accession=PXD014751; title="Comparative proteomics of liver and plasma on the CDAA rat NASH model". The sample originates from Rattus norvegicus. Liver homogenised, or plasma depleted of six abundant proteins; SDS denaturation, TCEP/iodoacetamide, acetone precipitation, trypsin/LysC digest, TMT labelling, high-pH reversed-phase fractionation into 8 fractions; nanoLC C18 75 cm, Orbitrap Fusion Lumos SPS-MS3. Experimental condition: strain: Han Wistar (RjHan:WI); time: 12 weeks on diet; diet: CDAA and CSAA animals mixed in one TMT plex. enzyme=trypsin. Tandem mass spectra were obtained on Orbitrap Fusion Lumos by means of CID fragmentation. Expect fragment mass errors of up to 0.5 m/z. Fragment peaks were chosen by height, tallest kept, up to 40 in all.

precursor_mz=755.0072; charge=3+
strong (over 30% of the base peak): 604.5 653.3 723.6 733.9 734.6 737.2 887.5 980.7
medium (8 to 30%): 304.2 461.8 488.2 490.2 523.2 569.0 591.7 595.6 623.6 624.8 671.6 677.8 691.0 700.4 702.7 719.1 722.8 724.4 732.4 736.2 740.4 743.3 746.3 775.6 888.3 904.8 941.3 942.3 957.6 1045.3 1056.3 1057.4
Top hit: (+229.16)-LLGTM(+15.99)SGC(+57.02)AADC(+57.02)QYWER (90%)
Molecular formula: C92[13C]4H148N25[15N]O31S3; Monoisotopic mass: 2262.0071 Da; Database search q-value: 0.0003; From protein: Proteasome subunit beta type-8 (Psmb8, P28064); Position in protein: 113-129; Organism: Rattus norvegicus; Cleavage: one end was not made by the enzyme
Assigned peaks: 304.2 is y2, 490.2 is y3, 653.3 is y4, 941.3 is y6, 1056.3 is y7, 904.8 is y15²⁺, 569.0 is b9²⁺, 604.5 is b10²⁺, 887.5 is b14²⁺, 980.7 is b15²⁺, 1045.3 is b16²⁺, 1057.4 is y7 iso1